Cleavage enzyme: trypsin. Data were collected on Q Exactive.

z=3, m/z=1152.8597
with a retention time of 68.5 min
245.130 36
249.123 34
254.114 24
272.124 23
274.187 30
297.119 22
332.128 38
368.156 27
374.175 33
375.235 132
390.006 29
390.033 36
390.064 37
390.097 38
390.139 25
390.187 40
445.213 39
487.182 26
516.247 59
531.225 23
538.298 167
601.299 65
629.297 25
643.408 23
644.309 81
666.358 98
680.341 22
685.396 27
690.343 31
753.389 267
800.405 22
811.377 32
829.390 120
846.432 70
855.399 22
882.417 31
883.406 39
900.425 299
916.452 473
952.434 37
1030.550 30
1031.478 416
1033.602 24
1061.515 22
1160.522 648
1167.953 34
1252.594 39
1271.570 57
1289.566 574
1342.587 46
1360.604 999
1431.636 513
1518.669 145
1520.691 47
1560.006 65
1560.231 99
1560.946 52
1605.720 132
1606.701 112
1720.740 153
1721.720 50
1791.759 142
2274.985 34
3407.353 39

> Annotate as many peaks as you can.
y2 at 274.187 | y3 at 375.235 | y4 at 538.298 | y5 at 666.358 | y6 at 753.389 | y7 at 916.452 | y8 at 1031.478 | y9 at 1160.522 | y10 at 1289.566 | y11 at 1360.604 | y12 at 1431.636 | y13 at 1518.669 | y15 at 1720.740 | y16 at 1791.759 | b2 at 245.130 | b3 at 374.175 | b4 at 445.213 | b5 at 516.247 | b6 at 644.309 | b8 at 829.390 | b9 at 900.425 | y11-18 at 1342.587 | b8-18 at 811.377 | b9-18 at 882.417 | b9-17 at 883.406 | b13-18 at 1252.594 | int FT at 249.123 | int EAA-18 at 254.114 | int EAA at 272.124 | int MEA at 332.128

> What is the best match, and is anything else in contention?
1. LMEAAQGQAPSSVFTFADSSAAEEDYSQYTVR | 99%